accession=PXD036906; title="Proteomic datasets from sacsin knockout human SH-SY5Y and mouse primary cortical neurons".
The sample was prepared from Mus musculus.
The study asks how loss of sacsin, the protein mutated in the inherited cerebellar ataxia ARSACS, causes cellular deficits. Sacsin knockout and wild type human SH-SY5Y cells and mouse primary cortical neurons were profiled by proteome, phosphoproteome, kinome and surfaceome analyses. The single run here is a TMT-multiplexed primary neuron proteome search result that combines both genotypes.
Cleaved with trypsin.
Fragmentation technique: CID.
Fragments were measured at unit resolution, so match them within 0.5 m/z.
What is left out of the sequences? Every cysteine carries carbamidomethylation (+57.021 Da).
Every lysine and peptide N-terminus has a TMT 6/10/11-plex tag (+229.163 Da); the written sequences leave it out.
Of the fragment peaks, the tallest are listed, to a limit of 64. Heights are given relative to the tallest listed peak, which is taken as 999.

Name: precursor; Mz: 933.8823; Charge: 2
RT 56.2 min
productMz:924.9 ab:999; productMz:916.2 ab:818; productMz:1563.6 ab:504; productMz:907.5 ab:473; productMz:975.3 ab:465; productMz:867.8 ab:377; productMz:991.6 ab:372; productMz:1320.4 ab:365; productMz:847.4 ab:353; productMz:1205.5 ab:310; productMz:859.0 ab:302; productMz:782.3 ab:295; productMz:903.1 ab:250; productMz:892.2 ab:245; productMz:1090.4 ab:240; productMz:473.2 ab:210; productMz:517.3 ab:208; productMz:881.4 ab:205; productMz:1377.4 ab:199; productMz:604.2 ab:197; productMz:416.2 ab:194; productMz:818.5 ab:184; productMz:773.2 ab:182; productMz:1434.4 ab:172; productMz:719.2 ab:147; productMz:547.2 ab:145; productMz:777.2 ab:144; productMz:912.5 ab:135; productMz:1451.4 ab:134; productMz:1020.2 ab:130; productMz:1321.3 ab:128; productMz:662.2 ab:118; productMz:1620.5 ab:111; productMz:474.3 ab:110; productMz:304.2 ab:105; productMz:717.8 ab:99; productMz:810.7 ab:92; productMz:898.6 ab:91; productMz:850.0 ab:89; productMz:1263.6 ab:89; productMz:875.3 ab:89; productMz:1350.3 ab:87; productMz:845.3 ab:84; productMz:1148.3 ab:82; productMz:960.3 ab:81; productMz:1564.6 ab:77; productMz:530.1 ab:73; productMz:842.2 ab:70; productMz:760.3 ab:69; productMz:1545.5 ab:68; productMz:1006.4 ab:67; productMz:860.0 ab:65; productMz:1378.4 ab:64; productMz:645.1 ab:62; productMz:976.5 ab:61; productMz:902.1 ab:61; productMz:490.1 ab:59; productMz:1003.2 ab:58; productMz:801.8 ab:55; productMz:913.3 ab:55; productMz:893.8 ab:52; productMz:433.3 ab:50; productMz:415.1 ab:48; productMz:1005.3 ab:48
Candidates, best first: {"WTSDQQDDDGGEGNN": "99%"}
Formula: C71[13C]4H108N21[15N]O34
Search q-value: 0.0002
Protein: 14-3-3 protein gamma (Ywhag, P61982)
Precursor neutral mass: 1865.750 Da
Termini: one end was not made by the enzyme
Peak assignments: 304.2 [y3] | 415.1 [y4-H2O] | 416.2 [b1] | 433.3 [y4] | 490.1 [y5] | 517.3 [b2] | 530.1 [y6-NH3] | 547.2 [y6] | 604.2 [b3] | 645.1 [y7-NH3] | 662.2 [y7] | 719.2 [b4] | 760.3 [y8-NH3] | 777.2 [y8] | 847.4 [b5] | 892.2 [y9] | 924.9 [precursor-H2O++] | 975.3 [b6] | 976.5 [b6 iso1] | 1003.2 [y10-NH3] | 1020.2 [y10] | 1090.4 [b7] | 1148.3 [y11] | 1205.5 [b8] | 1320.4 [b9] | 1321.3 [b9 iso1] | 1350.3 [y13] | 1377.4 [b10] | 1378.4 [b10 iso1] | 1434.4 [b11 or y14-NH3] | 1451.4 [y14] | 1545.5 [b12-H2O] | 1563.6 [b12] | 1564.6 [b12 iso1] | 1620.5 [b13]